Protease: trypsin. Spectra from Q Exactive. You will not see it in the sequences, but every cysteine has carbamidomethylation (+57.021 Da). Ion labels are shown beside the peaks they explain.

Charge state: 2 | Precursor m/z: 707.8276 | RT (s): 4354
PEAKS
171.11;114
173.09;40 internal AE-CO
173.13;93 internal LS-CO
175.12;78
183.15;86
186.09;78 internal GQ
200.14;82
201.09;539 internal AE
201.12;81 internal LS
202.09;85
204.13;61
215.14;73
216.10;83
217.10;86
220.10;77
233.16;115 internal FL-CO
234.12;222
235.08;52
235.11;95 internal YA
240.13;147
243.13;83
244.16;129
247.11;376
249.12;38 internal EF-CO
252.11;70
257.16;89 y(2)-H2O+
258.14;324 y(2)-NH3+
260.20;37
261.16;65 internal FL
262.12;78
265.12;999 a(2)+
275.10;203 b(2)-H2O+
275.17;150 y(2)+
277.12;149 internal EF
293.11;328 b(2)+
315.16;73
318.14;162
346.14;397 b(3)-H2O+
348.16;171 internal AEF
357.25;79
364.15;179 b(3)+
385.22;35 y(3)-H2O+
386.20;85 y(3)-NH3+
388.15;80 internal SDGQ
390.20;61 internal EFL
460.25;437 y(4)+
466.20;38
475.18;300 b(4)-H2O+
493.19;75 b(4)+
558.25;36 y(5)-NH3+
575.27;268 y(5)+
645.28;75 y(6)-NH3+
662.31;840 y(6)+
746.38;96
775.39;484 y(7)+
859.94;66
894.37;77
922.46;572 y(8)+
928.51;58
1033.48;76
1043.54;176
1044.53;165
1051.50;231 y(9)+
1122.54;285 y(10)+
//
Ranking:
* EYAEFLSDGQQK | 99%
PTMs: none
Formula: C62H91N15O23
Monoisotopic mass: 1413.6412 Da
Precursor error: -0.4 ppm
Explained intensity: 72%
Backbone bonds with an ion: 8 of 11